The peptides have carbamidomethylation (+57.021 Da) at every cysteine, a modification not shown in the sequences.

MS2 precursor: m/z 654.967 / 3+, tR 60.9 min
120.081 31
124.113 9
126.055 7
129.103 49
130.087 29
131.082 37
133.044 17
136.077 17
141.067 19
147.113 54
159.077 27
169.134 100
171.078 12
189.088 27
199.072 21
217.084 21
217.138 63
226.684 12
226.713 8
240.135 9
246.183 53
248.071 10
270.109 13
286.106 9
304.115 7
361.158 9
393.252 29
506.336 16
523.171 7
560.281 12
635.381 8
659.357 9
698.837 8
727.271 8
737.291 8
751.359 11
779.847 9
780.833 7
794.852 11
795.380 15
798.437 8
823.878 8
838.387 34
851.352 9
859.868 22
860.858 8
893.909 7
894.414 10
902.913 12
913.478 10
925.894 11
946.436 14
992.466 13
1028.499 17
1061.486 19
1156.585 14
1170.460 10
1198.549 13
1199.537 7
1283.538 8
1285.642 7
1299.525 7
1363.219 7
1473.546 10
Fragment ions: y1 at 147.113, y2 at 246.183, y1-18 at 129.103, a2 at 131.082, y14^2+ at 838.387, imm F at 120.081, y3 at 393.252, y1-17 at 130.087, internal SE-28 at 189.088, b2 at 159.077, internal SE at 217.084, internal SE-18 at 199.072, b2-18 at 141.067, imm Y at 136.077, y8 at 1028.499, y4 at 506.336, y16^2+ at 946.436, y9 at 1156.585, b3-18 at 270.109, y15^2+ at 902.913, y12^2+ at 751.359, y7 at 913.478, y15-18^2+ 13C at 894.414, internal SES-18 at 286.106, y11-18^2+ at 698.837, y5 at 635.381, y6 at 798.437, internal SES at 304.115, y15-18^2+ at 893.909, y10 at 1285.642, internal DDYE at 523.171
Sequence: ASESSSEEKDDYEIFVK
Confidence in the match: firm
Modifications: none | Molecular formula: C84H127N19O35 | Calculated monoisotopic mass: 1961.8742 Da | Bond coverage: 14 of 16 | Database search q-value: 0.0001 | Protein's organism: Homo sapiens

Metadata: Sample source (organism): Homo sapiens. Proteins were cut into peptides with trypsin. Spectra were acquired by HCD fragmentation; the instrument was Orbitrap Exploris 480.